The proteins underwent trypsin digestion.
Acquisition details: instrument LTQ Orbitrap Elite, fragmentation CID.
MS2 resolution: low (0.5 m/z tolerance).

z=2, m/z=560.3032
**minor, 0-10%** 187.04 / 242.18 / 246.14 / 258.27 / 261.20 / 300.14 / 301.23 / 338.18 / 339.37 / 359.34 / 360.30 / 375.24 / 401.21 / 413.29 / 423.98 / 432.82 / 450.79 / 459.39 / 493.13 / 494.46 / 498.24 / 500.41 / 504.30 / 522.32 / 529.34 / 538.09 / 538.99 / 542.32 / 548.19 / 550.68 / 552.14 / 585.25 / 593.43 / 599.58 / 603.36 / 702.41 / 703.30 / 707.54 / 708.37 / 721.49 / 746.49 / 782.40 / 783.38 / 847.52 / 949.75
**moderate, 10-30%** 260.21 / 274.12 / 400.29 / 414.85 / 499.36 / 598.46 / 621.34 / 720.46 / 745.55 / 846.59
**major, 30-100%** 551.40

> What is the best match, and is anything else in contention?
SWTFVVPGAR [near certain, 99%]

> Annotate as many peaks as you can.
mz,ion
400.29,y4
499.36,y5
598.46,y6
300.14,y6^2
745.55,y7
846.59,y8
423.98,y8^2
274.12,b2
375.24,b3
522.32,b4
621.34,b5
720.46,b6
414.85,y8-H2O^2
504.30,b4-H2O
603.36,b5-H2O
702.41,b6-H2O
551.40,precursor-H2O^2
401.21,y4 13C
500.41,y5 13C
599.58,y6 13C
703.30,b6-H2O 13C
721.49,b6 13C
746.49,y7 13C
847.52,y8 13C